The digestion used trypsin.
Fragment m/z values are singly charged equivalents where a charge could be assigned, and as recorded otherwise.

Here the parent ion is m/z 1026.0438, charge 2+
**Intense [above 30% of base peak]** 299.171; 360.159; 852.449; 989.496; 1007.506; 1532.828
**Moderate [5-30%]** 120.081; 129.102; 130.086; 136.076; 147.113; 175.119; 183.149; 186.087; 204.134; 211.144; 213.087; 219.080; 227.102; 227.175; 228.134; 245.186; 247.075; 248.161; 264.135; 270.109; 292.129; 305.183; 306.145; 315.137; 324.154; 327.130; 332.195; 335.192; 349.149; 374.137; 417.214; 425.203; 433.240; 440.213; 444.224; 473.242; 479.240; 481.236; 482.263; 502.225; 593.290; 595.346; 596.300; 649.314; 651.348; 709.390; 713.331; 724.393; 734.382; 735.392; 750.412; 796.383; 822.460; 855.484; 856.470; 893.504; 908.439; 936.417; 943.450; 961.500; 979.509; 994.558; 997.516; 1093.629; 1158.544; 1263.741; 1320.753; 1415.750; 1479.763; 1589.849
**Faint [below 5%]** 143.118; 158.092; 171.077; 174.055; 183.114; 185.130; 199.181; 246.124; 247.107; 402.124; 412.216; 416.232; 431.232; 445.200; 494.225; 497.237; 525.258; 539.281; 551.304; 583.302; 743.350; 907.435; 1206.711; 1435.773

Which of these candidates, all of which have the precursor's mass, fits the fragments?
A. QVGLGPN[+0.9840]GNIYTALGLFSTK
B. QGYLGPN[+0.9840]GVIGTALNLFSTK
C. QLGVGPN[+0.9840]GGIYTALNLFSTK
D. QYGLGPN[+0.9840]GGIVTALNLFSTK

Answer: D (QYGLGPN[+0.9840]GGIVTALNLFSTK).

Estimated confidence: 0.99
What each peak is: 120.08 imm. F | 129.10 y1-H2O | 130.09 y1-NH3 | 136.08 imm. Y | 147.11 y1 | 228.13 internal-GLG | 248.16 y2 | 264.14 a2 | 270.11 internal-GPN[+0.9840] | 292.13 b2 | 299.17 internal-ALN | 327.13 internal-GPN[+0.9840]G | 335.19 y3 | 349.15 b3 | 440.21 internal-PN[+0.9840]GGI | 444.22 b4-H2O | 445.20 b4-NH3 | 482.26 y4 | 502.23 b5-NH3 | 539.28 internal-PN[+0.9840]GGIV | 595.35 y5 | 709.39 y6 | 713.33 b7-H2O | 822.46 y7 | 893.50 y8 | 994.56 y9 | 1093.63 y10 | 1206.71 y11 | 1263.74 y12 | 1320.75 y13 | 1435.77 y14 | 1532.83 y15 | 1589.85 y16